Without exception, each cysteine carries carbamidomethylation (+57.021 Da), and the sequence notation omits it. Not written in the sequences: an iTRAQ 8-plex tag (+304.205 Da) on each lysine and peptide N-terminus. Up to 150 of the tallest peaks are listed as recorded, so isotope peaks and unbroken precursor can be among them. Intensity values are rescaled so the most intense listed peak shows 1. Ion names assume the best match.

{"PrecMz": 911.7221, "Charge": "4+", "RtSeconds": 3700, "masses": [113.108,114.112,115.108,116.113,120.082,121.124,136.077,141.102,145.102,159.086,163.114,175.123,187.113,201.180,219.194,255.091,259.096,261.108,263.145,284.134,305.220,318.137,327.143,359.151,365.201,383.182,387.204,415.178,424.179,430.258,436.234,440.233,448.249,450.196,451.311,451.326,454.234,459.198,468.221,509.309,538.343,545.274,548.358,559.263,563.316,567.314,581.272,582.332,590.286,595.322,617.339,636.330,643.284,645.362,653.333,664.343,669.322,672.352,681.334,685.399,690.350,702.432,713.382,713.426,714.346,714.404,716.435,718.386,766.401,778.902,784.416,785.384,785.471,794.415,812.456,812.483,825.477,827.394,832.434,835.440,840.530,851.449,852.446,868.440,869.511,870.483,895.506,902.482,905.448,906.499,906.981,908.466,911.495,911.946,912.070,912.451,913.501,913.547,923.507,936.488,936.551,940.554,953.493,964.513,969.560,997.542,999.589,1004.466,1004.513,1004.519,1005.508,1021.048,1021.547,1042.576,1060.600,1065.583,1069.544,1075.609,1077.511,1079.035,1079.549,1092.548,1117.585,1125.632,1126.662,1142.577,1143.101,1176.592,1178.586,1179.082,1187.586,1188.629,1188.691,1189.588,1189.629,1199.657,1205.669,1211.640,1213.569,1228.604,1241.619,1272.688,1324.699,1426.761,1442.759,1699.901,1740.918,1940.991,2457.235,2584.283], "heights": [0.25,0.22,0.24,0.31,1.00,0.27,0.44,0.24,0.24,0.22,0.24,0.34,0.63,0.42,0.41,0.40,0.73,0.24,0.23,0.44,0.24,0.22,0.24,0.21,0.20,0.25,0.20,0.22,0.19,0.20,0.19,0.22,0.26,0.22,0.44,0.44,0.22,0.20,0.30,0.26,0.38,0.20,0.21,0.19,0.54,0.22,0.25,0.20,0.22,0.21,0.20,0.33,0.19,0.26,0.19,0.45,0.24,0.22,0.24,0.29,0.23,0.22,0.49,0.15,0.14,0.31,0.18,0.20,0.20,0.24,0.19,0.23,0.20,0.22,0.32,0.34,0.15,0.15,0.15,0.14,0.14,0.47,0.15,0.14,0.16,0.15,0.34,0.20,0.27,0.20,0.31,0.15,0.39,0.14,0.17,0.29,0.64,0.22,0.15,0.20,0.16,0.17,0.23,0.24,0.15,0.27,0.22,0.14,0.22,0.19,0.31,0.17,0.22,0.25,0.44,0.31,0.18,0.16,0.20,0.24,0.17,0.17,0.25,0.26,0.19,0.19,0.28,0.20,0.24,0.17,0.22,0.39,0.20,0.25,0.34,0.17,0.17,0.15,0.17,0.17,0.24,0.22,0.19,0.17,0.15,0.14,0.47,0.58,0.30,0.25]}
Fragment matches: reporter 113.108 | reporter 114.112 | reporter 115.108 | reporter 116.113 | b2 509.309 | y10²⁺ 563.316 | a4 685.399 | b4 713.382 | y14²⁺ 778.902 | b5 812.456 | y15²⁺ 835.440 | b6-H2O 895.506 | b6 913.501 | y8 969.560 | b7-H2O 1042.576 | y20-NH3²⁺ 1069.544 | y10 1125.632 | y21²⁺ 1142.577 | b8 1188.629 | b8 13C 1189.629 | y23²⁺ 1228.604 | y13 1442.759 | y16 1740.918 | y18 1940.991 | y24 2584.283
Candidates, best first:
#1 GFGFVTFQTAEDVEAALNAMN[Deamidated]GVEIEGRPLR (0.80)
#2 other (0.20)
Observed mass: 3642.859 Da

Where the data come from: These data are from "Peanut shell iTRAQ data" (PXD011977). This one is from Arachis hypogaea. The sample: run type: fraction series; material: shell; extract: high-pH reversed-phase peptide fraction; itraq channels: mixed treatment conditions. Enzyme: trypsin. Data were collected on TripleTOF 5600.